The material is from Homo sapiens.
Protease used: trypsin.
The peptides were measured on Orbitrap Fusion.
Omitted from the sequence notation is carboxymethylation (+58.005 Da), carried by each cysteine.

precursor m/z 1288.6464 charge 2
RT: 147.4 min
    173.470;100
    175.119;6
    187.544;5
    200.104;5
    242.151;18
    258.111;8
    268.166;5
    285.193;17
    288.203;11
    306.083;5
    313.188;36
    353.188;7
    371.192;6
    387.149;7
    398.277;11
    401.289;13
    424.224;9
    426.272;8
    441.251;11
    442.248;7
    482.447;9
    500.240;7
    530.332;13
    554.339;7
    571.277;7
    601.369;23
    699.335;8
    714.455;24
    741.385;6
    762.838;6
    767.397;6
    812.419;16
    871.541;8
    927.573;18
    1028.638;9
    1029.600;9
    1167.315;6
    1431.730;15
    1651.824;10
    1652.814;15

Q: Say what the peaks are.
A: 175.119 y1, 288.203 y2, 401.289 y3, 530.332 y4, 601.369 y5, 714.455 y6, 927.573 y9, 1431.730 y13, 1651.824 y15, 242.151 b3, 313.188 b4, 426.272 b5, 554.339 b6, 812.419 b8, 285.193 a4, 398.277 a5, 200.104 internal-GAA, 258.111 internal-QE, 371.192 internal-IQE, 500.240 internal-IQEE, 1652.814 y15 iso1

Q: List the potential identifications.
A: IGAAIQEELGYNCQTGGVIAEILR
Est. probability: 90%
Close rivals: -

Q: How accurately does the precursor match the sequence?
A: A theoretical m/z of 1288.6549 puts the error at -6.6 ppm.

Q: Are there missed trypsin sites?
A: No missed sites.

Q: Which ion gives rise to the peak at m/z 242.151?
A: The peak at m/z 242.151 is the ion b3, which here means the first 3 residues (IGA), charge 1+.

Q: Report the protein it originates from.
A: Nucleolar protein 56 (NOP56, O00567), residues 100 to 123.